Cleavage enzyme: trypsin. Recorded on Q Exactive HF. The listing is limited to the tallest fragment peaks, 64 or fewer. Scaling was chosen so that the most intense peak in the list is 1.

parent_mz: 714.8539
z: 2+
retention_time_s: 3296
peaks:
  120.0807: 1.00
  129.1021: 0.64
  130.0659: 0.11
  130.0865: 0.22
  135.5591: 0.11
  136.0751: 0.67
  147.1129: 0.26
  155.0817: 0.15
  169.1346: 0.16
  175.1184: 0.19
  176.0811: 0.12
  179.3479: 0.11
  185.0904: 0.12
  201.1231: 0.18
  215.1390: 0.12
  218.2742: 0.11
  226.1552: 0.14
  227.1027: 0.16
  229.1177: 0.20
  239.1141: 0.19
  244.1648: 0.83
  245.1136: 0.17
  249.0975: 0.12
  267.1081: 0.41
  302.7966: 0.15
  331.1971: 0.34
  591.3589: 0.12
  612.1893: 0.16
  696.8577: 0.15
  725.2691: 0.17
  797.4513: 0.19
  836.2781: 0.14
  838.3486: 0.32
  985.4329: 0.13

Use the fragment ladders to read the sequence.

Charge 2+ and m/z 714.8539 put the neutral mass of the precursor at 1427.693 Da.

The y ions, taken from the C-terminus, build up from water plus a proton (19.018):
y1 147.1129: +128.0951 = K
y2 244.1648: +97.0519 = P
y3 331.1971: +87.0323 = S
MH+ - last y ion: 1097.50 = a gap of unknown composition

The b series is read from the N-terminus and starts from a proton (1.007):
b2 267.1081: +266.1008 = a gap consistent with E + H
b? 612.1893: +345.0812 = a gap of unknown composition
b? 725.2691: +113.0798 = L/I
b? 838.3486: +113.0795 = L/I
b? 985.4329: +147.0843 = F

Between the cleavages of b 985.4329 and y 331.1971, by the precursor mass: 113.08 = L/I

Together the steps give (266.1008 Da)(345.0812 Da)LLFLSPK, with each open stretch written as its mass. Read L as L or I.

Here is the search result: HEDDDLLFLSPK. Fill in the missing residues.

The gap of 266.1008 is HE, calculated 266.102.
The gap of 345.0812 is DDD, calculated 345.081.
The peptide's calculated mass is 1427.693 Da.

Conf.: 0.99
Peak identities: [(120.0807, "Imm-F"), (129.1021, "y1-H2O"), (130.0865, "y1-NH3"), (147.1129, "y1"), (185.0904, "internal SP"), (201.1231, "internal LS"), (226.1552, "y2-H2O"), (229.1177, "internal DL"), (239.1141, "a2"), (244.1648, "y2"), (249.0975, "b2-H2O"), (267.1081, "b2"), (331.1971, "y3"), (612.1893, "b5"), (725.2691, "b6"), (838.3486, "b7"), (985.4329, "b8")]